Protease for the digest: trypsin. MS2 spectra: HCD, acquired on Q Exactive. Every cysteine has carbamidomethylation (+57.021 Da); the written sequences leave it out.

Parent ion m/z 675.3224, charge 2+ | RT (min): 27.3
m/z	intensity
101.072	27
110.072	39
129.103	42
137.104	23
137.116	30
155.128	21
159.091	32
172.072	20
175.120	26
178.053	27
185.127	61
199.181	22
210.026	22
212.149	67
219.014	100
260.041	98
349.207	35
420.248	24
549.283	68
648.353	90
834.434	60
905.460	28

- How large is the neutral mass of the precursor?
  It is 1348.630 Da, since (m/z − 1.00728) × 2 gives that value.

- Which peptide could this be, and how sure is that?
  1. ASNGDAWVEAHGK[+8.0142] (firm, 99%)

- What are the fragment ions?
  y6 648.353
y5 549.283
y2 212.149
y7 834.434
H immonium 110.072
y3 349.207
W immonium 159.091
y1-18 137.116
y8 905.460
y4 420.248
y1 155.128
int NG 172.072

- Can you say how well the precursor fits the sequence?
  A theoretical m/z of 675.3198 puts the error at +3.8 ppm.

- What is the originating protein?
  Stress-70 protein, mitochondrial (HSPA9, P38646, Homo sapiens), residues 147 to 159.

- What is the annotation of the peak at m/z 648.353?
  The identity of the m/z 648.353 peak is y6: the last 6 residues (VEAHGK), charge 1+.

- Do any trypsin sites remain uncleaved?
  Count: 0.